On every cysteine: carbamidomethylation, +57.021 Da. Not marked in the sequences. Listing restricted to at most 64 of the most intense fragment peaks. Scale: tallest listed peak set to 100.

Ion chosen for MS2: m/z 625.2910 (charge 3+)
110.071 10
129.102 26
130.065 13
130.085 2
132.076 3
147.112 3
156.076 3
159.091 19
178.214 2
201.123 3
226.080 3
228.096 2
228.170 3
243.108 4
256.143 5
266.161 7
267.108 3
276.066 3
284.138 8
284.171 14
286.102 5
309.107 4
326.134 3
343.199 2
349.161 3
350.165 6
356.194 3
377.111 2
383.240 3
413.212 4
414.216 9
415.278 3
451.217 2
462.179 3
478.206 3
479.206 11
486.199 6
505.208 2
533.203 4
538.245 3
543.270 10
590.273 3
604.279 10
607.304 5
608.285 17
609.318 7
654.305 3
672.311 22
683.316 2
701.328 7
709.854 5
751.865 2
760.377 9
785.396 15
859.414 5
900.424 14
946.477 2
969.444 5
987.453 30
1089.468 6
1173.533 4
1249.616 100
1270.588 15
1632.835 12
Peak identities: 147.112: y1; 284.171: y2; 383.240: y3; 543.270: y4; 672.311: y5; 785.396: y6; 900.424: y7; 987.453: y8; 1173.533: y9; 1270.588: y10; 228.170: b2; 343.199: b3; 604.279: b5; 701.328: b6; 1089.468: b9; 129.102: y1-H2O; 130.085: y1-NH3; 266.161: y2-H2O; 654.305: y5-H2O; 969.444: y8-H2O; 486.199: b4-NH3; 683.316: b6-H2O; 479.206: b8-NH3²⁺; 256.143: int PW-CO; 276.066: int DC; 284.138: int PW; 377.111: int DCT; 505.208: int KDCT; 110.071: immonium H; 159.091: immonium W
Proposed sequence: VKDCTPWSDIECVHK
Estimated probability: 99%
PTMs: only the fixed ones
Chemical formula: C80H124N22O26S2
Precursor mass error: +0.7 ppm
Share of listed intensity explained: 51%

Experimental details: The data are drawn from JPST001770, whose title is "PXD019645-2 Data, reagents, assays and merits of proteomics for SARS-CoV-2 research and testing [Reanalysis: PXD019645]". Proteolysis: trypsin. Instrument: Orbitrap Fusion Lumos.